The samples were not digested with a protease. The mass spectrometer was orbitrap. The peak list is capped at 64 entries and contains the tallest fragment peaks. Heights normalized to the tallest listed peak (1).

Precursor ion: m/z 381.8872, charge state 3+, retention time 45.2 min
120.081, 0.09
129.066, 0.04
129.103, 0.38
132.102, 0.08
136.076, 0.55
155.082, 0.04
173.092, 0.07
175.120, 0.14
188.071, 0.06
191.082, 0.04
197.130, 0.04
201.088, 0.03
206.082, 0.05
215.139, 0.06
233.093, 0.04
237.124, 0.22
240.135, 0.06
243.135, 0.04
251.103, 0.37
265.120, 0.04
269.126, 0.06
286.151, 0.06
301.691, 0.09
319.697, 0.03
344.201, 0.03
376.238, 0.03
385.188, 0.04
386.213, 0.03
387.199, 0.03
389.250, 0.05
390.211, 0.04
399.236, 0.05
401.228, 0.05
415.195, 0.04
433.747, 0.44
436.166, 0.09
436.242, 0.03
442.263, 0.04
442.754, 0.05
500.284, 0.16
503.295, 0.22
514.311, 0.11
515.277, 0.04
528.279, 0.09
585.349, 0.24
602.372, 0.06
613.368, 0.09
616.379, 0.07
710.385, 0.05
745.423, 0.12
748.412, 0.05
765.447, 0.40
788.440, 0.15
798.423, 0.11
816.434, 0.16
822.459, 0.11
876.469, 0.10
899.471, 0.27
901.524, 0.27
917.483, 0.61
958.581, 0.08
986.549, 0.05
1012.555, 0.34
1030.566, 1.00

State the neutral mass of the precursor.
Neutral mass: 1142.640 Da; formula: (m/z − 1.00728) × 3.

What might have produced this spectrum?
#1 LEREINRTI | 95%

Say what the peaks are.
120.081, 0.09 ?
129.066, 0.04 ?
129.103, 0.38 ?
132.102, 0.08 y1
136.076, 0.55 ?
155.082, 0.04 ?
173.092, 0.07 ?
175.120, 0.14 ?
188.071, 0.06 ?
191.082, 0.04 ?
197.130, 0.04 ?
201.088, 0.03 ?
206.082, 0.05 ?
215.139, 0.06 a2
233.093, 0.04 ?
237.124, 0.22 ?
240.135, 0.06 ?
243.135, 0.04 b2
251.103, 0.37 ?
265.120, 0.04 ?
269.126, 0.06 ?
286.151, 0.06 ?
301.691, 0.09 ?
319.697, 0.03 ?
344.201, 0.03 ?
376.238, 0.03 ?
385.188, 0.04 ?
386.213, 0.03 ?
387.199, 0.03 ?
389.250, 0.05 y3
390.211, 0.04 ?
399.236, 0.05 b3
401.228, 0.05 ?
415.195, 0.04 internal-ERE
433.747, 0.44 ?
436.166, 0.09 ?
436.242, 0.03 ?
442.263, 0.04 y7-H2O++
442.754, 0.05 y7-NH3++
500.284, 0.16 a4
503.295, 0.22 y4
514.311, 0.11 ?
515.277, 0.04 ?
528.279, 0.09 b4
585.349, 0.24 ?
602.372, 0.06 ?
613.368, 0.09 ?
616.379, 0.07 y5
710.385, 0.05 ?
745.423, 0.12 y6
748.412, 0.05 ?
765.447, 0.40 ?
788.440, 0.15 ?
798.423, 0.11 ?
816.434, 0.16 ?
822.459, 0.11 ?
876.469, 0.10 ?
899.471, 0.27 ?
901.524, 0.27 y7
917.483, 0.61 ?
958.581, 0.08 ?
986.549, 0.05 ?
1012.555, 0.34 b8
1030.566, 1.00 y8

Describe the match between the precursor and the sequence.
Error in ppm: -0.9 (calculated m/z 381.8875).

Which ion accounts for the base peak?
The ion observed at m/z 1030.566 is y8. It represents the last 8 residues (EREINRTI), charge 1+.